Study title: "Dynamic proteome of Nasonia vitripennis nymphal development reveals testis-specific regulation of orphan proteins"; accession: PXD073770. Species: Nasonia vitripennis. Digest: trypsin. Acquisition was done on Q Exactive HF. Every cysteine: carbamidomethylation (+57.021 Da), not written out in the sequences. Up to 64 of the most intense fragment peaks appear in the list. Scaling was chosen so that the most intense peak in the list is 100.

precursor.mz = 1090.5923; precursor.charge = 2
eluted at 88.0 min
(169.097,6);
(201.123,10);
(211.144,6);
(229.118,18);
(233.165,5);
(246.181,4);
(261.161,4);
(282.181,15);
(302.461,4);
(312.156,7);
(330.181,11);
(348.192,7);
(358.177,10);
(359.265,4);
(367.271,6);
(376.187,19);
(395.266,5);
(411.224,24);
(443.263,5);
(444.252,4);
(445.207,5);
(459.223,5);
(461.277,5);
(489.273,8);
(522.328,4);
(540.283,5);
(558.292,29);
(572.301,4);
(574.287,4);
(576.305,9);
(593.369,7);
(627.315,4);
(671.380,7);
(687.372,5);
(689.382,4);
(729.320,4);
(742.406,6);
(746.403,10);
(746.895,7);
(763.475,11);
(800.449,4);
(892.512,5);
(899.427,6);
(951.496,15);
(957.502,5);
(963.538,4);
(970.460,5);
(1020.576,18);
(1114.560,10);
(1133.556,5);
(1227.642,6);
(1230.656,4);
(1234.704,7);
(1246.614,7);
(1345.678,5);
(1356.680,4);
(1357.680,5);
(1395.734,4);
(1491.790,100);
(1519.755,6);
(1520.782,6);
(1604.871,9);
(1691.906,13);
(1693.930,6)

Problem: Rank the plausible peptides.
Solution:
  EVFLSLPCTLGAEGIAYIVK: 99%

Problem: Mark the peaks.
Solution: [(246.181, "y2"), (359.265, "y3"), (522.328, "y4"), (593.369, "y5"), (763.475, "y7"), (892.512, "y8"), (1020.576, "y10"), (1234.704, "y12"), (1491.790, "y14"), (746.403, "y14^2"), (1604.871, "y15"), (1691.906, "y16"), (229.118, "b2"), (376.187, "b3"), (489.273, "b4"), (576.305, "b5"), (689.382, "b6"), (358.177, "b3-18"), (558.292, "b5-18"), (671.380, "b6-18"), (201.123, "a2"), (348.192, "a3"), (461.277, "a4"), (211.144, "LP internal"), (233.165, "FL-28 internal"), (261.161, "FL internal")]

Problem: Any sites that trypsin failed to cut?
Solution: No.